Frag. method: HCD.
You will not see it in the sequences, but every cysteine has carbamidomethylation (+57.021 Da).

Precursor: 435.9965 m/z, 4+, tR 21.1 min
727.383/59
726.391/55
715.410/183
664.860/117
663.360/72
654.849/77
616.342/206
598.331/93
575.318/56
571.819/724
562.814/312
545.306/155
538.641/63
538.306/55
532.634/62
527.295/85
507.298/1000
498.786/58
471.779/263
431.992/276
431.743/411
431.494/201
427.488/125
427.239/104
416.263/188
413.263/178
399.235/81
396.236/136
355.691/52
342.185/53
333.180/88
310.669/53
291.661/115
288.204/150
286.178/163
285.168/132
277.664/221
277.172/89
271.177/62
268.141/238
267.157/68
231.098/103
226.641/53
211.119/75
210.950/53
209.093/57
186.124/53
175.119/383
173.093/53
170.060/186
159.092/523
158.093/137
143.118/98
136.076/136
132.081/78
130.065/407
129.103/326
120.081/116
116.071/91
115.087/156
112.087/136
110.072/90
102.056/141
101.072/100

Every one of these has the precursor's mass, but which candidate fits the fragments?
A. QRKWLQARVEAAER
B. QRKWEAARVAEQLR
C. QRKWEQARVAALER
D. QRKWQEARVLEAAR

Select B (QRKWEAARVAEQLR). Matched fragment ions of the b and y series: 6 for A, 15 for B, 7 for C and 6 for D.

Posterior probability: 99%
Annotation: y1 at 175.119, y2 at 288.204, y3 at 416.263, y4 at 545.306, y5 at 616.342, y6 at 715.410, y8++ at 471.779, y9++ at 507.298, y10++ at 571.819, y11++ at 664.860, y13+++ at 538.306, b2 at 285.168, b3 at 413.263, b11++ at 663.360, b12++ at 727.383, y1-NH3 at 158.093, y2-NH3 at 271.177, y3-NH3 at 399.235, y4-H2O at 527.295, y5-H2O at 598.331, y9-NH3++ at 498.786, y10-H2O++ at 562.814, b2-H2O at 267.157, b2-NH3 at 268.141, b3-NH3 at 396.236, b4-NH3++ at 291.661, b5-H2O++ at 355.691, b11-NH3++ at 654.849, a1 at 101.072, p-H2O++++ at 431.494, p-NH3++++ at 431.743, immonium E at 102.056, immonium R-NH3 at 112.087, immonium W at 159.092, p-NH3++++ iso1 at 431.992, y13+++ iso1 at 538.641